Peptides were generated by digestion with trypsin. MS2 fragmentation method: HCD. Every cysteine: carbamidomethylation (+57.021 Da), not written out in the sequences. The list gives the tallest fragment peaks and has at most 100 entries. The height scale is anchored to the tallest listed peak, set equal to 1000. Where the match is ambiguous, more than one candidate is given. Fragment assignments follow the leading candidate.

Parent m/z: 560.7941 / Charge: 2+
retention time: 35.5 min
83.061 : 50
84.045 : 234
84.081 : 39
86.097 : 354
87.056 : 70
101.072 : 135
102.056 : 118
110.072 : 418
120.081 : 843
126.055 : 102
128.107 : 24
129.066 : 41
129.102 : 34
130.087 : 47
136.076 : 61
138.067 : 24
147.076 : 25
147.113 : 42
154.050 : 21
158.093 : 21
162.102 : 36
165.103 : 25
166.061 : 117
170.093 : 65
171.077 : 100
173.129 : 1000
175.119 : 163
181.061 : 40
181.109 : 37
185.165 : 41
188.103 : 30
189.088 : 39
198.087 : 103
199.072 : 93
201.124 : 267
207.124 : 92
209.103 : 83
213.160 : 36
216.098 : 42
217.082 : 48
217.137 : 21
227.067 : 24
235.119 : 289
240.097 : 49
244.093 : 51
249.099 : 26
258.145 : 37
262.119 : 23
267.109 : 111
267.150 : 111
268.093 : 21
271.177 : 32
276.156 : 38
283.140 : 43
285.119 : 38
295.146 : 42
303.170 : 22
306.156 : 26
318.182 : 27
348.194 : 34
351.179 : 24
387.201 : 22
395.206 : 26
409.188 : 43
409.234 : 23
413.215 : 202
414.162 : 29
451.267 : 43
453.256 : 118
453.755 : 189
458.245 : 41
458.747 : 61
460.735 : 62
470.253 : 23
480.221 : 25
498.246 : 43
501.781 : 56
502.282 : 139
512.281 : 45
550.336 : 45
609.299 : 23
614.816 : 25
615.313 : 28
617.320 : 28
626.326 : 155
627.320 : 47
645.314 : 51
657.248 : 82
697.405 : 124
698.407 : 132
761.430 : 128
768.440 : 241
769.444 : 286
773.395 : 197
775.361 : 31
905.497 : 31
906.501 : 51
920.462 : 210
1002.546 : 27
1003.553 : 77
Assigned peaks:
* 84.045 = immonium E-H2O
* 84.081 = immonium K-NH3
* 86.097 = immonium L/I
* 87.056 = immonium N
* 102.056 = immonium E
* 110.072 = immonium H
* 120.081 = immonium F
* 129.102 = y1-H2O
* 130.087 = y1-NH3
* 147.113 = y1
* 173.129 = a2
* 201.124 = b2
* 249.099 = int(HE-H2O)
* 258.145 = y2-H2O
* 262.119 = int(FN)
* 267.109 = int(HE)
* 267.150 = int(FF-CO)
* 276.156 = y2
* 295.146 = int(FF)
* 348.194 = b3
* 351.179 = int(NVH)
* 387.201 = y6++
* 395.206 = y3-H2O
* 409.188 = int(FFN)
* 413.215 = y3
* 460.735 = y7++
* 480.221 = int(NVHE)
* 498.246 = int(FNVH)
* 512.281 = y4
* 609.299 = b5
* 626.326 = y5
* 773.395 = y6
* 920.462 = y7
Top hit: SLFFNVHEK
Conf.: 99%
Modified residues: none; Molecular formula: C53H77N13O14; Mass error: +2.1 ppm; Intensity explained: 53%; Cleavages seen: 7 of 8; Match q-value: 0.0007; Termini: one end was not made by the enzyme